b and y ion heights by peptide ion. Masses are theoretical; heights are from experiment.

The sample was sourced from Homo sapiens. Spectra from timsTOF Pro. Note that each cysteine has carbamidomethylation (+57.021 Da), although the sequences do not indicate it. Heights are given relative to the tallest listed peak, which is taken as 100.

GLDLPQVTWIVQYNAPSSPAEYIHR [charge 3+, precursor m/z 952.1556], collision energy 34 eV
399.224=100 b4
578.791=97 y10++
1016.008=83 y17++
286.140=66 b3
496.277=65 b5
425.262=63 y3
1504.718=62 y13
1342.677=60 y23++
1116.066=46 y19++
1156.575=45 y10
1180.095=45 y20++
723.404=44 b7
866.426=43 y15++
1066.532=32 y18++
1228.621=32 y21++

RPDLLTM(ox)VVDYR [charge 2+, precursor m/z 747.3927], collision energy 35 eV
254.161=100 b2
1319.666=94 b11
1156.603=70 b10
482.272=61 b4
798.381=58 y6
338.182=53 y2
369.188=51 b3
1012.513=46 y8
1240.624=45 y10
1041.576=31 b9

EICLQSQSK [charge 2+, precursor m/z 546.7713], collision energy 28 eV
577.294=100 y5
690.378=99 y6
403.165=40 b3
243.134=37 b2
234.145=29 y2
362.203=25 y3
850.409=24 y7
644.307=24 b5
449.235=22 y4
731.339=15 b6